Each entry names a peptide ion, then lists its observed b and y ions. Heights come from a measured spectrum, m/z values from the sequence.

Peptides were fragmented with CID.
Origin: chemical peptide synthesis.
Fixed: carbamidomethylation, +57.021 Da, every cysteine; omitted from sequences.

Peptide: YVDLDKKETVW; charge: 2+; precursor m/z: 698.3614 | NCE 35
peak 205.10 6 <y1+>
peak 263.14 23 <b2+>
peak 304.17 9 <y2+>
peak 367.69 1 <b6++>
peak 378.17 46 <b3+>
peak 395.73 3 <y6++>
peak 405.21 1 <y3+>
peak 453.24 3 <y7++>
peak 491.25 9 <b4+>
peak 496.26 13 <b8++>
peak 509.78 12 <y8++>
peak 534.26 6 <y4+>
peak 546.78 6 <b9++>
peak 567.30 91 <y9++>
peak 596.32 100 <b10++>
peak 606.28 35 <b5+>
peak 616.83 14 <y10++>
peak 662.35 22 <y5+>
peak 734.37 6 <b6+>
peak 790.45 41 <y6+>
peak 862.47 9 <b7+>
peak 905.47 30 <y7+>
peak 991.51 16 <b8+>
peak 1018.56 17 <y8+>
peak 1092.56 17 <b9+>
peak 1133.58 35 <y9+>
peak 1191.63 33 <b10+>

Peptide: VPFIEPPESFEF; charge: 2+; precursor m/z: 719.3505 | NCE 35
peak 295.13 14 <y2+>
peak 344.20 10 <b3+>
peak 442.20 10 <y3+>
peak 457.28 16 <b4+>
peak 529.23 16 <y4+>
peak 586.32 100 <b5+>
peak 658.27 12 <y5+>
peak 683.38 18 <b6+>
peak 780.43 4 <b7+>
peak 852.38 60 <y7+>
peak 909.47 22 <b8+>
peak 981.42 8 <y8+>
peak 996.50 32 <b9+>
peak 1143.57 34 <b10+>
peak 1272.61 28 <b11+>

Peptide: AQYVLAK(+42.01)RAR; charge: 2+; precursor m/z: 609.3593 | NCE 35
peak 175.12 16 <y1+>
peak 200.10 67 <b2+>
peak 246.16 28 <y2+>
peak 322.20 7 <y5++>
peak 363.17 97 <b3+>
peak 378.75 13 <y6++>
peak 402.26 13 <y3+>
peak 408.73 6 <b7++>
peak 428.28 25 <y7++>
peak 462.23 50 <b4+>
peak 486.78 46 <b8++>
peak 509.81 100 <y8++>
peak 572.36 32 <y4+>
peak 573.84 46 <y9++>
peak 575.32 8 <b5+>
peak 643.40 18 <y5+>
peak 646.36 11 <b6+>
peak 756.48 64 <y6+>
peak 816.46 16 <b7+>
peak 855.55 19 <y7+>
peak 972.56 54 <b8+>
peak 1018.62 24 <y8+>
peak 1043.60 75 <b9+>